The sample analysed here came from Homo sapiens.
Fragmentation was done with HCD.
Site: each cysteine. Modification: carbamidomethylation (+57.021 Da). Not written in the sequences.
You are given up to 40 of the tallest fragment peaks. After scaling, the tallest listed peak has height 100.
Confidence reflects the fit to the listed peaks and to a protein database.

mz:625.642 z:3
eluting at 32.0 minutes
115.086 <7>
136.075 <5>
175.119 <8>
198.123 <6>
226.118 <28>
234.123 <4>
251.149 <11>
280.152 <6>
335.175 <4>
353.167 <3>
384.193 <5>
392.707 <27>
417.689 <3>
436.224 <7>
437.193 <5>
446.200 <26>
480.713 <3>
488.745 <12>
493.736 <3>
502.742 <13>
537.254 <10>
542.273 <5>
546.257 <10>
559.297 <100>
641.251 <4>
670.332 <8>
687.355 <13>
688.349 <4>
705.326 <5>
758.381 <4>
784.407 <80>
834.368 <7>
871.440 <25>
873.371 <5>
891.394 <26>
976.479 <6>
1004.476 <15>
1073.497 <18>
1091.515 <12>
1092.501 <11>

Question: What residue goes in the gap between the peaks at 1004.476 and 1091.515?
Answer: A gap of 87.039 fits serine (S), residue mass 87.032.

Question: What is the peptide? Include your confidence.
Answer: LHTHSEEGLSPQPTWR, probability 99%

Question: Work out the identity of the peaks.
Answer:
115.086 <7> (unknown)
136.075 <5> (unknown)
175.119 <8> (y1)
198.123 <6> (int. PQ-CO)
226.118 <28> (int. PQ)
234.123 <4> (unknown)
251.149 <11> (b2)
280.152 <6> (y4²⁺)
335.175 <4> (y5-H2O²⁺)
353.167 <3> (b6²⁺)
384.193 <5> (y6-NH3²⁺)
392.707 <27> (y6²⁺)
417.689 <3> (b7²⁺)
436.224 <7> (y7²⁺)
437.193 <5> (b8-H2O²⁺)
446.200 <26> (b8²⁺)
480.713 <3> (unknown)
488.745 <12> (unknown)
493.736 <3> (b9-H2O²⁺)
502.742 <13> (b9²⁺)
537.254 <10> (b10-H2O²⁺)
542.273 <5> (y4-NH3)
546.257 <10> (b10²⁺)
559.297 <100> (y4)
641.251 <4> (unknown)
670.332 <8> (y5-NH3)
687.355 <13> (y5)
688.349 <4> (unknown)
705.326 <5> (b6)
758.381 <4> (unknown)
784.407 <80> (y6)
834.368 <7> (b7)
871.440 <25> (y7)
873.371 <5> (unknown)
891.394 <26> (b8)
976.479 <6> (a9)
1004.476 <15> (b9)
1073.497 <18> (b10-H2O)
1091.515 <12> (b10)
1092.501 <11> (unknown)

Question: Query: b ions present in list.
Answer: b2, b6, b7, b8, b9 and b10.